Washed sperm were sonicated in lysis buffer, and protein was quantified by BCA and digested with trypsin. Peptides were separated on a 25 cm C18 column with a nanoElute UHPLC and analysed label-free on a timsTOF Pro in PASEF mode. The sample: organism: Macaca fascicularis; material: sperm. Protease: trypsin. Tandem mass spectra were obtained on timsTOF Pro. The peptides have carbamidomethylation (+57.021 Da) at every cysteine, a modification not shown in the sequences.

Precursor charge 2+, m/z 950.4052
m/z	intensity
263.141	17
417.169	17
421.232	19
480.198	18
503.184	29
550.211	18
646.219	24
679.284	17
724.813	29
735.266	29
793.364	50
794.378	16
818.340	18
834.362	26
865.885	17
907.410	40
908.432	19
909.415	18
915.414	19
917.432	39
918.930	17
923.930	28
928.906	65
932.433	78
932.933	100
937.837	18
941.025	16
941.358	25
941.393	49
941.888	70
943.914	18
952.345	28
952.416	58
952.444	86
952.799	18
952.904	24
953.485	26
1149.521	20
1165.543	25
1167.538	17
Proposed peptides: {"MTAMDNASK[Carbamyl]NASEMIDK": "40%"}
Neutral mass: 1898.796 Da
Peaks accounted for: b6-H2O = 646.219 | y13-NH3++ = 724.813 | b7 = 735.266 | y7 = 793.364 | y15++ = 834.362 | y8 = 907.410 | precursor-H2O++ = 941.393 | precursor-NH3++ = 941.888 | y10 = 1165.543